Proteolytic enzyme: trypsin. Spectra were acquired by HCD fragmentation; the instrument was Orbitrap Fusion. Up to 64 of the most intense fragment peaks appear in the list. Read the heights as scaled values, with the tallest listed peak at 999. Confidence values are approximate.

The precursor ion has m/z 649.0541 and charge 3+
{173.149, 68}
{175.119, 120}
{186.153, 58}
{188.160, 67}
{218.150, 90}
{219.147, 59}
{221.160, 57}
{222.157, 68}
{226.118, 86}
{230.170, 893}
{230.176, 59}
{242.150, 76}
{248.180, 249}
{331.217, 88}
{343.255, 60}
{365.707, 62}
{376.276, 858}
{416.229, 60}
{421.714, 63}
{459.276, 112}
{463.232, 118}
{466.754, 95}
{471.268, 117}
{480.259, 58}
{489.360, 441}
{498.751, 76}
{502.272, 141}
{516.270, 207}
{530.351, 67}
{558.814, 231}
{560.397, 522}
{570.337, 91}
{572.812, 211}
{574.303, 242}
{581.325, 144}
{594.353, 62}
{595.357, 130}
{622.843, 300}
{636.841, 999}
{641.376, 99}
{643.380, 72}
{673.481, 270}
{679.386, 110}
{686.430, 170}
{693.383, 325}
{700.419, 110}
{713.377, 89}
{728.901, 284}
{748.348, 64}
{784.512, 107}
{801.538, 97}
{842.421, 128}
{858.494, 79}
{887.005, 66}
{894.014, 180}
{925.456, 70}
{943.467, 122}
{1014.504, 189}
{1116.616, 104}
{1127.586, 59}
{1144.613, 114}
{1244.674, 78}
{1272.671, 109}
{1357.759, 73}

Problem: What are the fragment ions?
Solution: y1 +K[+229.1629] (376.276); y2 +I (489.360); y3 +A (560.397); y4 +L (673.481); y5 +Q (801.538); y10²⁺ (686.430); b1 +[+229.1629]-T (331.217); b2 +Q (459.276); b3 +D (574.303); b4²⁺ +R (365.707); b7²⁺ +ETA (516.270); b8 +L (1144.613); b8²⁺ (572.812); b9 +Q (1272.671); b9²⁺ (636.841); b10²⁺ +L (693.383); b11²⁺ +A (728.901); y5-NH3 (784.512); b4-NH3 (713.377); b5-NH3 (842.421); b5-NH3²⁺ (421.714); b6-NH3 (943.467); b7-NH3 (1014.504); b8-NH3 (1127.586); a8 (1116.616); a9 (1244.674); parent-NH3³⁺ (643.380); int LQ (242.150); cleaved tag (230.170)

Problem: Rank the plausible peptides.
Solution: [+229.1629]-TQDRETALQLAIK[+229.1629]
Confidence in the match: very strong

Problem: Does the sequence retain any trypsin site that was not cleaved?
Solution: Yes: after R4 (1 in all).

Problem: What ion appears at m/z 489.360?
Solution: Ion y2 is the peak at m/z 489.360: the last 2 residues (IK), charge 1+.

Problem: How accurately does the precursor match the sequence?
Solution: Expected m/z 649.0543; deviation -0.3 ppm.

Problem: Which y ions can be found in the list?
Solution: y1, y2, y3, y4, y5 and y10.